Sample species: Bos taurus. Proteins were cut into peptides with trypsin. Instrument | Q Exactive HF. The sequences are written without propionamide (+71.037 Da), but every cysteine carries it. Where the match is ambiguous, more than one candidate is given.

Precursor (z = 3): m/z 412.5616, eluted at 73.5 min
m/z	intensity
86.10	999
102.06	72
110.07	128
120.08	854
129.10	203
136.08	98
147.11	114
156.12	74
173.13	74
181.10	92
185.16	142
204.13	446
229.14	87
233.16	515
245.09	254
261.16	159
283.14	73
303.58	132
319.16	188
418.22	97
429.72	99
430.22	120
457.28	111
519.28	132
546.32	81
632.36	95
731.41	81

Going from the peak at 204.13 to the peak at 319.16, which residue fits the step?
Subtraction gives 115.03, which matches the residue mass of aspartate (D) (115.03).

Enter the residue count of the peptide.
Its length is 11 residues.

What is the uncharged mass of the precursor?
1234.663 Da, found by subtracting 1.00728 from the m/z and multiplying the difference by 3.

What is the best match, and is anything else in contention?
FIVPM(ox)LTVDGK
Chance of being right: 0.99

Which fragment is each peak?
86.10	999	imm(L/I)
102.06	72	none
110.07	128	none
120.08	854	imm(F)
129.10	203	y1-H2O
136.08	98	none
147.11	114	y1
156.12	74	none
173.13	74	none
181.10	92	none
185.16	142	none
204.13	446	y2
229.14	87	none
233.16	515	a2
245.09	254	int(PM(ox))
261.16	159	b2
283.14	73	none
303.58	132	none
319.16	188	y3
418.22	97	y4
429.72	99	y8-H2O²⁺
430.22	120	none
457.28	111	b4
519.28	132	y5
546.32	81	none
632.36	95	y6
731.41	81	none